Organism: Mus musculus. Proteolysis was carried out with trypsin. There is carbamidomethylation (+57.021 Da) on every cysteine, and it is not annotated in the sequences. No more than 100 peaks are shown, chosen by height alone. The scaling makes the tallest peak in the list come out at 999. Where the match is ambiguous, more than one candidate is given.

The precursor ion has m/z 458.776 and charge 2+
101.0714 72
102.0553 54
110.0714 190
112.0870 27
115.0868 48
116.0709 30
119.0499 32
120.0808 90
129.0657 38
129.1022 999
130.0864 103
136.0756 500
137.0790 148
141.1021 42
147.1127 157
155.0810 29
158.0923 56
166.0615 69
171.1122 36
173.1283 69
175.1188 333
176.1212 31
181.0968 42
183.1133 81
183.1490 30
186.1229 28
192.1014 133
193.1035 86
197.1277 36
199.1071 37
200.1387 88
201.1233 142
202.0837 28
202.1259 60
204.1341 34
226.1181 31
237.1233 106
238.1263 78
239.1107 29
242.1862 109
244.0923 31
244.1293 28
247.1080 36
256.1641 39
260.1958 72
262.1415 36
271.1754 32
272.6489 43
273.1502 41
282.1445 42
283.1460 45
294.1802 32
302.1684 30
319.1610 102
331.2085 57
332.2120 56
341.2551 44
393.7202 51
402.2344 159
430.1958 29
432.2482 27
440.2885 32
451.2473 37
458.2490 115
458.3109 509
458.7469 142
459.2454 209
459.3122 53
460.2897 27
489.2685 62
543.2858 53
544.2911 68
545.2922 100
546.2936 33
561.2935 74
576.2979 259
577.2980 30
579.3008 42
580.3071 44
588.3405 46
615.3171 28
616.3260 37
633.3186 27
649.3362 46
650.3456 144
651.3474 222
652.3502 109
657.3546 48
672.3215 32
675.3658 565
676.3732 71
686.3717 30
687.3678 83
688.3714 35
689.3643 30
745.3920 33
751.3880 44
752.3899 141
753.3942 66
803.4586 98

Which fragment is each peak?
147.1127 -> y1 +K; 262.1415 -> y2 +D; 319.1610 -> y3 +G; 432.2482 -> y4 +L; 489.2685 -> y5 +G; 576.2979 -> y6 +S; 675.3658 -> y7 +V; 803.4586 -> y8 +K; 402.2344 -> y8^2+; 242.1862 -> b2 +IK; 341.2551 -> b3 +V; 129.1022 -> y1-H2O; 130.0864 -> y1-NH3; 244.1293 -> y2-H2O; 657.3546 -> y7-H2O; 393.7202 -> y8-NH3^2+; 577.2980 -> y6 isotope; 676.3732 -> y7 isotope

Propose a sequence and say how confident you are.
IKVSGLGDK 0.99

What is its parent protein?
Filamin-A (Flna, Q8BTM8), residues 974 to 982.

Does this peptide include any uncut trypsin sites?
1, on the C-terminal side of K2.

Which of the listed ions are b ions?
b2 and b3.

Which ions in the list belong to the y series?
y1, y2, y3, y4, y5, y6, y7 and y8.